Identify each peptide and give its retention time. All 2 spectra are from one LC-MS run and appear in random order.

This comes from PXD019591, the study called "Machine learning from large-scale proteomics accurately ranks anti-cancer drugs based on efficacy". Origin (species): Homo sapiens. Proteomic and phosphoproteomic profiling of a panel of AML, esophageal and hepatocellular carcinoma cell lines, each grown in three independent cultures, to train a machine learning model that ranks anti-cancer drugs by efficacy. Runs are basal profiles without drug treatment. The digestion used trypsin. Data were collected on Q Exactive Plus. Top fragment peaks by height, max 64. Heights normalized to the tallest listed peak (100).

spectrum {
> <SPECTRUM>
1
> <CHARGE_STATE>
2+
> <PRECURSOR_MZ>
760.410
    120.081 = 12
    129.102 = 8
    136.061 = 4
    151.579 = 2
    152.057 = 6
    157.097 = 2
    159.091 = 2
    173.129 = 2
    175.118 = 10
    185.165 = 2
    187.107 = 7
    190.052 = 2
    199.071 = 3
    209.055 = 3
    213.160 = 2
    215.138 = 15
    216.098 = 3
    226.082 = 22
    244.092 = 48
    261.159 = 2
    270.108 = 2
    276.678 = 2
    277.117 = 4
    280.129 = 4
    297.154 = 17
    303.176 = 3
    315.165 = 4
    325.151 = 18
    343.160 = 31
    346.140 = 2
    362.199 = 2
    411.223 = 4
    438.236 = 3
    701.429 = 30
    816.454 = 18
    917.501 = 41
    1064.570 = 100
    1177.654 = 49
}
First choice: ENVIFTDVNSILR
Estimated probability: 99%
Ion assignments: imm. F 120.081, y1 175.118, int VI-CO 185.165, int VI 213.160, a2 216.098, b2-H2O 226.082, b2 244.092, int IF 261.159, a3 315.165, b3-H2O 325.151, b3 343.160, b4-H2O 438.236, y6 701.429, y7 816.454, y8 917.501, y9 1064.570, y10 1177.654
Retention time: 64.7 min

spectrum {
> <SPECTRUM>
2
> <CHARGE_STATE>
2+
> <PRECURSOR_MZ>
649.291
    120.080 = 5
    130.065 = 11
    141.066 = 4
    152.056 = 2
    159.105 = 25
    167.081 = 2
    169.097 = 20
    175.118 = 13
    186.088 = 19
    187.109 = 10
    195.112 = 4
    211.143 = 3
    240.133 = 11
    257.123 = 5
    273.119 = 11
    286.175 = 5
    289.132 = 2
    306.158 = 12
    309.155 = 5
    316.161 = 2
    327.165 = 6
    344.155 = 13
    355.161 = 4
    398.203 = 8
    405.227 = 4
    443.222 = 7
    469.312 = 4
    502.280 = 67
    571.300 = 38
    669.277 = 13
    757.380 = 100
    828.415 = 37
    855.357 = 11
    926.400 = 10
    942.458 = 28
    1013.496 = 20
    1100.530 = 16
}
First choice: VSANAWS(+79.97)PVMR
Estimated probability: 99%
Ion assignments: b2-H2O 169.097, y1 175.118, int AN 186.088, b2 187.109, b3-H2O 240.133, int ANA 257.123, int SAN 273.119, y2-NH3 289.132, y2 306.158, int SANA 344.155, b4-NH3 355.161, y3 405.227, b5 443.222, y4 502.280, y5-H3PO4 571.300, y5 669.277, y6-H3PO4 757.380, y7-H3PO4 828.415, y6 855.357, y7 926.400, y8-H3PO4 942.458, y9-H3PO4 1013.496, y10-H3PO4 1100.530
Retention time: 52.3 min